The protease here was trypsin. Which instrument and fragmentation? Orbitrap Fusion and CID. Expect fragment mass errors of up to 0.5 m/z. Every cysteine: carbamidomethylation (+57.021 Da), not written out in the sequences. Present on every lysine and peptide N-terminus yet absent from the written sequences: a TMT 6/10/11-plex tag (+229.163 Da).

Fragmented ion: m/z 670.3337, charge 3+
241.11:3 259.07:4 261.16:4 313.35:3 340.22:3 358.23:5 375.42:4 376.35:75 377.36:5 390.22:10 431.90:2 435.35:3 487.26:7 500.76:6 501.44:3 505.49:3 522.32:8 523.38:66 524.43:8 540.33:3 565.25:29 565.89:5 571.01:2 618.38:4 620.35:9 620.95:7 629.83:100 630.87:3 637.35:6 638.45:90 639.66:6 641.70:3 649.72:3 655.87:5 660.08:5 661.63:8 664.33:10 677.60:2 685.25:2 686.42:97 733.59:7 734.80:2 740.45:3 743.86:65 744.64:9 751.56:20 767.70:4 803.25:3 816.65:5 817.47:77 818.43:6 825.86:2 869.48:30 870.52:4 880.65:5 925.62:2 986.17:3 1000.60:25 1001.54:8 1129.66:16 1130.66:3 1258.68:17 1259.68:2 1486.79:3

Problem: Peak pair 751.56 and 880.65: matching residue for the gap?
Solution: The difference is 129.09, which corresponds to glutamate (E), residue mass 129.04.

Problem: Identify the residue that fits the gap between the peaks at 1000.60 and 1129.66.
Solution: Between the peaks lies a gap of 129.06, matching glutamate (E), for which the residue mass is 129.04.

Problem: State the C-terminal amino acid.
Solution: Lysine, K.

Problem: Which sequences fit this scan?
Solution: {"FYEAEMEELDFK": "almost certain"}

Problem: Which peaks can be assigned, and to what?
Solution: y1 = 376.35, b6^2 = 500.76, b2-H2O = 522.32, y2 = 523.38, y2 M+1 = 524.43, b2 = 540.33, b7^2 = 565.25, y7^2 = 571.01, y3-H2O = 620.35, b8-H2O^2 = 620.95, b8^2 = 629.83, y3 = 638.45, p-H2O^3 = 664.33, b9^2 = 686.42, y4-H2O = 733.59, b4 = 740.45, b10^2 = 743.86, y4 = 751.56, b5 = 869.48, b5 M+1 = 870.52, y5 = 880.65, b6 = 1000.60, b6 M+1 = 1001.54, b7 = 1129.66, b7 M+1 = 1130.66, b8 = 1258.68, b8 M+1 = 1259.68, b10 = 1486.79